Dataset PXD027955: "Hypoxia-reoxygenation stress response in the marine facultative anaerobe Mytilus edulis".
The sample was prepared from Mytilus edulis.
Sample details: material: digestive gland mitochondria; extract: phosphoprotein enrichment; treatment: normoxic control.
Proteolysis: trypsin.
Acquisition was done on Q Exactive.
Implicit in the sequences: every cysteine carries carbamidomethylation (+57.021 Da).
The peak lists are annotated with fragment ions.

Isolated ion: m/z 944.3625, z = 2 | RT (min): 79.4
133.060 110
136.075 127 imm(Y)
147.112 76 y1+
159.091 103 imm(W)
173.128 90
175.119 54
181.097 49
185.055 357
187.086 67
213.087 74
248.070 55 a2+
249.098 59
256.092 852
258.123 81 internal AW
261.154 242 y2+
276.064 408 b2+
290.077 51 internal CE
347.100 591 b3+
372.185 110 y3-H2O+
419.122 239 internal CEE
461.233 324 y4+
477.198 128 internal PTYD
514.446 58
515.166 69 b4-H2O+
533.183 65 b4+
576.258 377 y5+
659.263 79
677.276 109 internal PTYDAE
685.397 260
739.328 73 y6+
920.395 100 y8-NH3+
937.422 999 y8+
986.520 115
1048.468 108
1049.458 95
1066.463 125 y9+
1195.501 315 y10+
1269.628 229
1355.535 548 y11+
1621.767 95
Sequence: DCAWCEEPTYDAENK
Probability: 99%
Also possible: none
Modified residues: only the fixed ones | Formula: C78H110N20O31S2 | Calculated mass: 1886.7087 Da | Precursor error: +0.9 ppm | Cleavages seen: 11 of 14 | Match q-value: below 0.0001 | Observed mass: 1886.710 Da